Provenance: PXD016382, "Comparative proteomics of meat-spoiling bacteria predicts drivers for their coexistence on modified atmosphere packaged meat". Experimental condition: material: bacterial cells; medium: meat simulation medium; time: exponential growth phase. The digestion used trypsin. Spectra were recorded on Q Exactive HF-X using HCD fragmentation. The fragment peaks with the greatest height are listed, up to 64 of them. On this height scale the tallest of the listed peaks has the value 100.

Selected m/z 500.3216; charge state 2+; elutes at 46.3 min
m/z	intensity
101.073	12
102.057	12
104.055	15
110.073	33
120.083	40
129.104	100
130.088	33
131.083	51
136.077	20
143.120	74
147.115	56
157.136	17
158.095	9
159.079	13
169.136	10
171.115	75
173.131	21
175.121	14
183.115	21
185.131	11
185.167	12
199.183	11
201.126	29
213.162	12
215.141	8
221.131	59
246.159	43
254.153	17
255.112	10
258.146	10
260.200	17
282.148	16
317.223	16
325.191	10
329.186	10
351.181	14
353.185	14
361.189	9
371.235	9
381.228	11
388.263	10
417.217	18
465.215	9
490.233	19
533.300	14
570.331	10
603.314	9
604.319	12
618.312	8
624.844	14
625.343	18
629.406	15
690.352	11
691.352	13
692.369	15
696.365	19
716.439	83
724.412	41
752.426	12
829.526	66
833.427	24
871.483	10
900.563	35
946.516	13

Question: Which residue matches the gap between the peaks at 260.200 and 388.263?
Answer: The spacing of 128.063 matches glutamine (Q), whose residue mass is 128.059.

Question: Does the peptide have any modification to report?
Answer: No modifications to list.

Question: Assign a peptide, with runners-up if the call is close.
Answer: VALSQLQLK [confident]

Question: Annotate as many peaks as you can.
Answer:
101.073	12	imm Q
102.057	12	unknown
104.055	15	unknown
110.073	33	unknown
120.083	40	unknown
129.104	100	y1-H2O
130.088	33	y1-NH3
131.083	51	unknown
136.077	20	unknown
143.120	74	a2
147.115	56	y1
157.136	17	unknown
158.095	9	unknown
159.079	13	unknown
169.136	10	unknown
171.115	75	b2
173.131	21	unknown
175.121	14	unknown
183.115	21	unknown
185.131	11	unknown
185.167	12	unknown
199.183	11	unknown
201.126	29	unknown
213.162	12	unknown
215.141	8	unknown
221.131	59	unknown
246.159	43	unknown
254.153	17	unknown
255.112	10	unknown
258.146	10	unknown
260.200	17	y2
282.148	16	unknown
317.223	16	unknown
325.191	10	unknown
329.186	10	LSQ internal
351.181	14	unknown
353.185	14	unknown
361.189	9	unknown
371.235	9	b4
381.228	11	unknown
388.263	10	y3
417.217	18	unknown
465.215	9	unknown
490.233	19	unknown
533.300	14	unknown
570.331	10	unknown
603.314	9	unknown
604.319	12	unknown
618.312	8	unknown
624.844	14	unknown
625.343	18	unknown
629.406	15	y5
690.352	11	unknown
691.352	13	unknown
692.369	15	unknown
696.365	19	unknown
716.439	83	y6
724.412	41	unknown
752.426	12	unknown
829.526	66	y7
833.427	24	unknown
871.483	10	unknown
900.563	35	y8
946.516	13	unknown

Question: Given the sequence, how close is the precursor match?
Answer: With a calculated m/z of 500.3135, the error comes to +16.2 ppm.